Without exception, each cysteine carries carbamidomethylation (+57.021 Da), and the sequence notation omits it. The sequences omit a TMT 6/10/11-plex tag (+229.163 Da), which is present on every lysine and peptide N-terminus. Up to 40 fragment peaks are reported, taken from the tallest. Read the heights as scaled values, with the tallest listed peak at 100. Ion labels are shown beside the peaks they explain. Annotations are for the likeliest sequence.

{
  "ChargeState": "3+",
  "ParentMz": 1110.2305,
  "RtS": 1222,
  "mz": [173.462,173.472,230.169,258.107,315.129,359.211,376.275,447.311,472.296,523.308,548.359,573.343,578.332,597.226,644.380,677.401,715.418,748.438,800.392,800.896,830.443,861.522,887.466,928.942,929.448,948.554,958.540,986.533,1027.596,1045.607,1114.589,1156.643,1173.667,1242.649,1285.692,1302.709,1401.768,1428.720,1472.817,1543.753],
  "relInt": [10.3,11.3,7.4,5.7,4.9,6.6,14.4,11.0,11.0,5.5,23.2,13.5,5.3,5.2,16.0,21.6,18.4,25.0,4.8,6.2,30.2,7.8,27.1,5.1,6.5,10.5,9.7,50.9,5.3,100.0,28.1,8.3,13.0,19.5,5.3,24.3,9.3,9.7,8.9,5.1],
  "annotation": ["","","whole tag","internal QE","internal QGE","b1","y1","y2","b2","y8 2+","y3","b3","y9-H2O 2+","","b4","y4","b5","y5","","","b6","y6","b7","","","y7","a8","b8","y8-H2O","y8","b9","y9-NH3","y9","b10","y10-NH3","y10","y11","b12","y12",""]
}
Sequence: EITAADGVQQGENGQEAVEQPSLAETAK [0.99]
Calculated mass: 3327.6836 Da
Precursor mass error: -4.2 ppm
Share of listed intensity explained: 91%
Bond coverage: 23 of 27
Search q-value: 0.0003
Precursor neutral mass: 3327.670 Da
Order not fixed by the main ion series: G11-E12, N13-E16

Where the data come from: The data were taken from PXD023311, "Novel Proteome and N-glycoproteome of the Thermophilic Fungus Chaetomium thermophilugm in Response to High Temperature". Sample species: Thermochaetoides thermophila. Conditions of this sample: strain: CGMCC 3.17990; material: mycelium; medium: CCM medium; time: 3 days growth; temperature: 30, 50 and 55 °C mixed in one TMT set; fraction: 1. Cleaved with trypsin. Mass spectrometer: Q Exactive Plus. Fragmentation method: HCD.